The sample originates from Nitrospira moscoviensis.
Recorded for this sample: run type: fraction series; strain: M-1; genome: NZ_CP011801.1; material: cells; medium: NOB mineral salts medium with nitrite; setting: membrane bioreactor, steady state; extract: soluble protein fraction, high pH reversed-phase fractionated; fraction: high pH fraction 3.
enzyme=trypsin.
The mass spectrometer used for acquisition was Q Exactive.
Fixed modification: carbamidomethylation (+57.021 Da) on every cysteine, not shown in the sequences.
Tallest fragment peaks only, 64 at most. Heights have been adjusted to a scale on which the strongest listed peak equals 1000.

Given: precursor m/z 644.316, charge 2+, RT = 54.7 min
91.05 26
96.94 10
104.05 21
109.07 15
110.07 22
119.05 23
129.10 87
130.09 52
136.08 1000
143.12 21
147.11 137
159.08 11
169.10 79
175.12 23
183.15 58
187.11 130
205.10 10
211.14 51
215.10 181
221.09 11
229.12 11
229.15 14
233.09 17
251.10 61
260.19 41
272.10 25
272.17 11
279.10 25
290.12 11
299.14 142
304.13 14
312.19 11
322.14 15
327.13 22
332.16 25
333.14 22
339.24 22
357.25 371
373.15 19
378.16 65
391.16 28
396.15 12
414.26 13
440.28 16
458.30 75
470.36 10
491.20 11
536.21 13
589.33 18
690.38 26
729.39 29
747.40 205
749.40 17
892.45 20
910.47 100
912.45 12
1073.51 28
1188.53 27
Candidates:
#1 VDYYGTMTPLK (confidence 99%)
PTMs: none; Theoretical neutral mass: 1286.6217 Da; Explained intensity: 86%; Backbone bonds with an ion: 9 of 10; From protein: Ribosome-recycling factor (frr, A0A0K2GB51); Location: 44-54; Organism: Nitrospira moscoviensis; Measured neutral mass: 1286.617 Da
Peak labels: immonium Y 136.08; y3 357.25; y7 747.40; b2 215.10; YY-CO internal 299.14; y1 147.11; a2 187.11; y8 910.47; y1-H2O 129.10; y4 458.30; b3 378.16; DY-CO internal 251.10; PL-CO internal 183.15; y1-NH3 130.09; PL internal 211.14; y2 260.19; y7-H2O 729.39; GTMT internal 391.16; y6 690.38; DY internal 279.10; GTM-H2O internal 272.10; YY internal 327.13; y3-H2O 339.24; immonium M 104.05; y5 589.33; TM internal 233.09; y4-H2O 440.28; YGT internal 322.14; YGT-H2O internal 304.13; GT internal 159.08; YG internal 221.09; TPL internal 312.19; GTM internal 290.12; TM-CO internal 205.10